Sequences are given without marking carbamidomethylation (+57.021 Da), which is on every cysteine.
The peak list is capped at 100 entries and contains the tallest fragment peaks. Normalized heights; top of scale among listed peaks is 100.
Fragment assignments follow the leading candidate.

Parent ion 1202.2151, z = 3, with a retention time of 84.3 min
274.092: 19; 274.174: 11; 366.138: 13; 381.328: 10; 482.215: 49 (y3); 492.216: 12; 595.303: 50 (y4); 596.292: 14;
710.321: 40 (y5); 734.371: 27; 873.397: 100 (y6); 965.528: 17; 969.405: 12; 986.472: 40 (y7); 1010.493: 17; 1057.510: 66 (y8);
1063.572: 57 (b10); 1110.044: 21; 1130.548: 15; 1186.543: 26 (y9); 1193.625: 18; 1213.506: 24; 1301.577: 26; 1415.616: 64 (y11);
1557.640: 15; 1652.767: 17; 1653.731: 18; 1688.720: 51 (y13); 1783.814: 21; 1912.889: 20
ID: NATLSVHQLVENTDETYCIDNEALYDICFR with an M+1 precursor
Posterior probability: 0.50
Could also be: NATLSVHQLVEN(+0.98)TDETYCIDNEALYDICFR (0.25); NATLSVHQ(+0.98)LVENTDETYCIDNEALYDICFR (0.10); N(+0.98)ATLSVHQLVENTDETYCIDNEALYDICFR (0.05)

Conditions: Organism: Homo sapiens. Peptides were fragmented with HCD.